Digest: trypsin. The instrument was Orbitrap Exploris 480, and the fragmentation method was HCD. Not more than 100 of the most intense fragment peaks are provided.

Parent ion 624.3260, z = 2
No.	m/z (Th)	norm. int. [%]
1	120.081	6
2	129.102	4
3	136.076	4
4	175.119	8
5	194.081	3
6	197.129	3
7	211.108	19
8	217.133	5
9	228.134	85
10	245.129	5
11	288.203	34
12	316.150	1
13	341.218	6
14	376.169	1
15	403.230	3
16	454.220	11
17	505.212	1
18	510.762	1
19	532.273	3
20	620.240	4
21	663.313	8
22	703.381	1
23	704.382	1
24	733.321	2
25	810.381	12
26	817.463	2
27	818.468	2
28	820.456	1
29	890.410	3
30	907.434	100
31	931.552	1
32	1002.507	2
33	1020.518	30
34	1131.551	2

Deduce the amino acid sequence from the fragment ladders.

Precursor at m/z 624.3260 and 2+, hence neutral mass 1246.637 Da.

y series, read from the C-terminus, starting from water plus a proton (19.018):
y1 175.119: +156.101 = R
y2 288.203: +113.084 = L/I
y3 403.230: +115.027 = D
y4 532.273: +129.043 = E
y5 663.313: +131.040 = M
y6 810.381: +147.068 = F
y7 907.434: +97.053 = P
y8 1020.518: +113.084 = L/I
From the end of the y ladder to the whole peptide (MH+): 227.13 = a gap that could be A + R, or L/I + N, or Q + V

With a proton (1.007) as the starting point, the b ladder from the N-terminus reads:
b2 228.134: +227.127 = a gap that could be A + R, or L/I + N, or Q + V
b3 341.218: +113.084 = L/I

Putting the steps together: (227.127 Da)LPFMEDLR. This is not a full sequence. L stands for leucine or isoleucine, which have the same mass.

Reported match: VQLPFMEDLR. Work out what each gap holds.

Gap 227.127 -> VQ (227.127)
The peptide's calculated mass is 1246.638 Da.

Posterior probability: 99%
Assigned peaks:
  120.081 immonium F
  175.119 y1
  211.108 b2-NH3
  217.133 int. PF-CO
  228.134 b2
  245.129 int. PF
  288.203 y2
  341.218 b3
  376.169 int. PFM
  403.230 y3
  454.220 y7(2+)
  505.212 int. PFME
  510.762 y8(2+)
  532.273 y4
  620.240 int. PFMED
  663.313 y5
  733.321 int. PFMEDL
  810.381 y6
  890.410 y7-NH3
  907.434 y7
  1002.507 y8-H2O
  1020.518 y8
  1131.551 y9-NH3